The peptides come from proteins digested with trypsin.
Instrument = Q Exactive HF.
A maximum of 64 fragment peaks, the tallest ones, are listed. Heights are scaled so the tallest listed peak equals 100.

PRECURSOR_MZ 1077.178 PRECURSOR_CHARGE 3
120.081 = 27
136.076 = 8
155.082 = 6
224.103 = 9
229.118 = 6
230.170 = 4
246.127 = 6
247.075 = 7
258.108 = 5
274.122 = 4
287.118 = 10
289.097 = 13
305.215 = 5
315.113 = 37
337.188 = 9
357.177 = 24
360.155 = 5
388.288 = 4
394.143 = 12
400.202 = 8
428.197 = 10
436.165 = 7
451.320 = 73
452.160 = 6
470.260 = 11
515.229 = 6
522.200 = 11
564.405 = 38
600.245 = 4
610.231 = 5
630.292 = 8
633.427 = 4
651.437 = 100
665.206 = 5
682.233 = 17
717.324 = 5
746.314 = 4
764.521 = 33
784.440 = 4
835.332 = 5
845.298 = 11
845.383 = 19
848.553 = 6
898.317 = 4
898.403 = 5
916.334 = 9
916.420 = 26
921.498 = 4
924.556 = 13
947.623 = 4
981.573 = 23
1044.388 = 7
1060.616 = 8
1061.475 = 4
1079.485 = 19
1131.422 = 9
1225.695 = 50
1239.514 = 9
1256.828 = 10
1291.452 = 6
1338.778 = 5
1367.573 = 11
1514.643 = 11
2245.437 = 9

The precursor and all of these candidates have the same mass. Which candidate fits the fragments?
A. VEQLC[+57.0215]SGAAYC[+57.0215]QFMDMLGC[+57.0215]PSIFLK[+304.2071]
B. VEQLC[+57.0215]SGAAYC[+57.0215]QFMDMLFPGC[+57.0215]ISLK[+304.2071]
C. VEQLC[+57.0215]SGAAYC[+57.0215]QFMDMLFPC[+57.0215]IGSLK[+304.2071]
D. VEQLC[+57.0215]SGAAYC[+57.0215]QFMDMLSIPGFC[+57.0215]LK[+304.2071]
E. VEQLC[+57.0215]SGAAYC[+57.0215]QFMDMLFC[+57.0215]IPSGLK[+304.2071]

(B)

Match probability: 99%
Interpreted peaks:
mz,ion
451.320,y1
564.405,y2
651.437,y3
764.521,y4
924.556,y5
981.573,y6
1225.695,y8
1338.778,y9
229.118,b2
357.177,b3
470.260,b4
630.292,b5
717.324,b6
845.383,b8
916.420,b9
1079.485,b10
1239.514,b11
1367.573,b12
1514.643,b13
633.427,y3-H2O
1060.616,y7-H2O
898.403,b9-H2O
1061.475,b10-H2O
155.082,int(PG)
246.127,int(LC[+57.0215]-CO)
247.075,int(MD)
258.108,int(EQ)
274.122,int(LC[+57.0215])
289.097,int(C[+57.0215]Q)
315.113,int(PGC[+57.0215])
394.143,int(FMD)
428.197,int(PGC[+57.0215]I)
436.165,int(C[+57.0215]QF)
452.160,int(YC[+57.0215]Q)
515.229,int(PGC[+57.0215]IS)
522.200,int(QFMD)
120.081,F immonium
136.076,Y immonium
305.215,tag ion